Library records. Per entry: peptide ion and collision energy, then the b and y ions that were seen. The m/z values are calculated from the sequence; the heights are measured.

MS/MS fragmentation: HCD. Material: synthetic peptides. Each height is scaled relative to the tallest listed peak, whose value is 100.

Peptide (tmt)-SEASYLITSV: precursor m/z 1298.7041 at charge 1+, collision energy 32
317.202	6	b1
446.245	20	b2
517.282	22	b3
604.314	44	b4
767.377	76	b5
880.461	100	b6
993.545	46	b7
1094.593	14	b8
1181.625	3	b9

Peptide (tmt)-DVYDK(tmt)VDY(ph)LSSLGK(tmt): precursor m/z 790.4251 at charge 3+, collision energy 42
345.197	92	b1
376.276	33	y1
433.297	71	y2
444.266	35	b2
540.310	29	b5++
546.381	26	y3
589.845	13	b6++
607.329	18	b3
633.413	29	y4
647.358	100	b7++
720.445	44	y5
722.356	79	b4
768.873	13	b8++
824.460	9	y10++
825.415	5	b9++
833.529	13	y6
881.973	2	y11++
912.447	2	b11++
1076.559	10	y7
1079.614	3	b5
1178.682	2	b6
1191.586	8	y8
1290.654	4	y9
1293.709	6	b7

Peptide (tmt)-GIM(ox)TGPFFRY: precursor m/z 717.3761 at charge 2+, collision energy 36
182.081	6	y1
287.192	50	b1
338.182	9	y2
400.276	50	b2
485.251	7	y3
547.311	12	b3
626.839	11	b9++
632.319	2	y4
648.359	9	b4
705.380	45	b5
729.372	14	y5
786.393	100	y6
887.441	36	y7
949.501	17	b7
1096.570	5	b8

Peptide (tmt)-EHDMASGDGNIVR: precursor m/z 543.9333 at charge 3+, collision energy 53
175.119	35	y1
248.639	100	b2++
274.187	9	y2
306.153	87	b3++
359.213	96	b1
371.673	2	b4++
387.271	4	y3
496.272	24	b2
501.314	1	y4
558.336	17	y5
611.299	30	b3
673.363	1	y6
730.384	2	y7
742.339	1	b4
817.416	3	y8
888.453	1	y9